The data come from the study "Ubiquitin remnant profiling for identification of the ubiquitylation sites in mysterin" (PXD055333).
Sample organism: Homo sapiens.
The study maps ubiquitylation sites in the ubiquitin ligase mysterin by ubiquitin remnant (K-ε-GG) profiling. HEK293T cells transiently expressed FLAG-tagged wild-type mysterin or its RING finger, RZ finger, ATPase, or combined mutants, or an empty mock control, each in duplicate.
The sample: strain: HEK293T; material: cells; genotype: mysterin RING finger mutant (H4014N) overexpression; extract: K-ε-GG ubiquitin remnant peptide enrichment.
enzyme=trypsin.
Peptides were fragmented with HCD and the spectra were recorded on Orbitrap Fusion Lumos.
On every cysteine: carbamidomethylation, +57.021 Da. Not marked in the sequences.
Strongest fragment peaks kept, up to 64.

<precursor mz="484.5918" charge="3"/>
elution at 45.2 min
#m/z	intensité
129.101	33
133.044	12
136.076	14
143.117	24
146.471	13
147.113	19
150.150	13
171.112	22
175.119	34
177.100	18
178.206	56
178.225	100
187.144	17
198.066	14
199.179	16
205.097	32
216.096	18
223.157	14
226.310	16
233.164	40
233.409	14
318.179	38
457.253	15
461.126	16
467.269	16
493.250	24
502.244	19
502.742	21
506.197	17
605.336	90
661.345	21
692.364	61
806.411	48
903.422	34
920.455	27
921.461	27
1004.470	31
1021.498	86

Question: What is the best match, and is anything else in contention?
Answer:
1) LGFITNNSSK(gg)TR (99%)

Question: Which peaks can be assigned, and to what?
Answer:
175.119 → y1
605.336 → y4
692.364 → y5
806.411 → y6
920.455 → y7
1021.498 → y8
171.112 → b2
318.179 → b3
903.422 → y7-NH3
1004.470 → y8-NH3
502.244 → y8-H2O^2+
502.742 → y8-NH3^2+
143.117 → a2
177.100 → internal GF-CO
205.097 → internal GF
216.096 → internal TN
921.461 → y7 M+1

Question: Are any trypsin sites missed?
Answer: No missed cleavages.

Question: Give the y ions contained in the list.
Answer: y1, y4, y5, y6, y7 and y8.

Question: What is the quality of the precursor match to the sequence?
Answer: That is an error of +0.5 ppm, since the calculated m/z is 484.5916.

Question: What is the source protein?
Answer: Glycerol-3-phosphate phosphatase (PGP, A6NDG6), residues 63 to 74.